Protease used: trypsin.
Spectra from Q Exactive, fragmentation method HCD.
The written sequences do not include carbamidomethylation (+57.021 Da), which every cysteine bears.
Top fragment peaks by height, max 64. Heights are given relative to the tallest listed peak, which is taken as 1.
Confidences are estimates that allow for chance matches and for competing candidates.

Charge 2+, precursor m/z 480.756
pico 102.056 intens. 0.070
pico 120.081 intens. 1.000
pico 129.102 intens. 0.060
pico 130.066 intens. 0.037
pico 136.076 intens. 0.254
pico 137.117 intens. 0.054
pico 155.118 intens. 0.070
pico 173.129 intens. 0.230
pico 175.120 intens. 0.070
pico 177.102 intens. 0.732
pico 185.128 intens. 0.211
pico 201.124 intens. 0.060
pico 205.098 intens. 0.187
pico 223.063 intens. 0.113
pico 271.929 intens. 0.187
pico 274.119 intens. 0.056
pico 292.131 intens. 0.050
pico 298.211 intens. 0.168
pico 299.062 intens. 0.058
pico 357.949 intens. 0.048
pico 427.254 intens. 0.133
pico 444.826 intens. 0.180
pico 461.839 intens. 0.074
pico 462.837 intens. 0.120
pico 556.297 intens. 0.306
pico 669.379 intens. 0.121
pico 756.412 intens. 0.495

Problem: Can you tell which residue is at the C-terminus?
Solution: R = arginine.

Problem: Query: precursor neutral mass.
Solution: 959.497 Da, i.e. (m/z − 1.00728) × 2.

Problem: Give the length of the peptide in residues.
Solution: The peptide has 8 residues.

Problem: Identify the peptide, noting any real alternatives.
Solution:
* GFSLEELR(+10) (0.99)

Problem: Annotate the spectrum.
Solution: {"y1": 185.128, "y2": 298.211, "y3": 427.254, "y4": 556.297, "y5": 669.379, "y6": 756.412, "b2": 205.098, "b3": 292.131, "b3-H2O": 274.119, "a2": 177.102, "internal SL-CO": 173.129, "internal SL": 201.124, "imm. E": 102.056, "imm. F": 120.081}

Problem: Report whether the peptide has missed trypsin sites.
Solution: It has none.